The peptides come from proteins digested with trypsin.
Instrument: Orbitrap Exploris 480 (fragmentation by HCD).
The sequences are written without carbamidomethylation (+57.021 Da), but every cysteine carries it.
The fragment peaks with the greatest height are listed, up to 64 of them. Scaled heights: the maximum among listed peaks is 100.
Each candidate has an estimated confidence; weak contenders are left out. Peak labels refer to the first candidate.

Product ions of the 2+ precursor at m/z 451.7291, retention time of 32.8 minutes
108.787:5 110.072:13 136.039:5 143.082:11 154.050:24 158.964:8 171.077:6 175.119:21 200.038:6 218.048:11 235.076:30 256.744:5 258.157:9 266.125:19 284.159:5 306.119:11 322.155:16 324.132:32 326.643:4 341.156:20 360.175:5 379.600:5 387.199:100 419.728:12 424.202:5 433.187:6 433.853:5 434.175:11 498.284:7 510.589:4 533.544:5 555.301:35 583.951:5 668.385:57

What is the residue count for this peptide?
Residue count: 8.

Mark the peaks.
175.119: y1 +R, 498.284: y4 +SHV, 555.301: y5 +G, 668.385: y6 +L, 235.076: b2 +SM[Oxidation], 171.077: b2-CH4SO, 284.159: b3-CH4SO, 419.728: prec-CH4SO(2+), 110.072: H immonium

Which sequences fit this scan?
SM[Oxidation]LGSHVR, firm, 98%

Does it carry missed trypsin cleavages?
The peptide contains none.

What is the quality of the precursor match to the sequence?
Taking 451.7293 as the calculated m/z, the error equals -0.4 ppm.

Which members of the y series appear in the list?
y1, y4, y5 and y6.